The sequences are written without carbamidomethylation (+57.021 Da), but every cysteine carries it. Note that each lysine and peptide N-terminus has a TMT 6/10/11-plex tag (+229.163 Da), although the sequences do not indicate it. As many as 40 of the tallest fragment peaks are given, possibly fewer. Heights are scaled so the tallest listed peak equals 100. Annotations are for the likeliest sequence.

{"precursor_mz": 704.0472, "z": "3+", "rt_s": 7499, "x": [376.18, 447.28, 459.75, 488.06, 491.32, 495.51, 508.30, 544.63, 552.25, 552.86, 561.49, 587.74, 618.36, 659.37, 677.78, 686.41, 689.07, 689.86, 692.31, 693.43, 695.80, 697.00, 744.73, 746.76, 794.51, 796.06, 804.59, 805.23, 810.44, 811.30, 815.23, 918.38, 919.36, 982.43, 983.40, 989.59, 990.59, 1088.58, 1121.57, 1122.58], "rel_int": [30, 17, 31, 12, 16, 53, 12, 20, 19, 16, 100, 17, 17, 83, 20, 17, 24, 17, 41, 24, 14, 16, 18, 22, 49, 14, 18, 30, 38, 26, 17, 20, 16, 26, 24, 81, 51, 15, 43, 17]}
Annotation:
y1 376.18
y6(2+) 447.28
b7(2+) 459.75
b3 488.06
y2 491.32
b8(2+) 495.51
y8(2+) 561.49
y5 794.51
b6 805.23
b14(2+) 810.44
b7 918.38
b8 989.59
b8 M+1 990.59
y8 1121.57
y8 M+1 1122.58
Candidate: GNSIFGLAPMVSDTDK [almost certain]
Formula: C87[13C]8H154N20[15N]2O29S
Calculated mass: 2109.1182 Da
Precursor mass error: +0.8 ppm
Matched intensity: 51%
Bonds covered: 8 of 15
Order not fixed by the main ion series: G1-S3, I4-G6, P9-M10, S12-T14

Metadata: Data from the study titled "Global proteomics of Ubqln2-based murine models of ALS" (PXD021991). Species listed for the study: Homo sapiens and Mus musculus. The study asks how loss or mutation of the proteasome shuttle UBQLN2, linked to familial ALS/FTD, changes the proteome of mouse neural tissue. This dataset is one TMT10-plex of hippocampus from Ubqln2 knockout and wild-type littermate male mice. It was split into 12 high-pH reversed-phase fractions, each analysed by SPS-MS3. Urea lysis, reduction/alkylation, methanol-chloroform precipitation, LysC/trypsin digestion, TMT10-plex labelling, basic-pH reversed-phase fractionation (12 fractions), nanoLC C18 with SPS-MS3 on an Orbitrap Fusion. The sample: material: hippocampus; tmt channels: Ubqln2 knockout and wild type littermates mixed; method: TMT10-plex SPS-MS3, Orbitrap Fusion; fraction: 1. Protein cleavage by trypsin. The fragments were produced by CID. Low-resolution MS/MS; allow 0.5 m/z on fragment masses.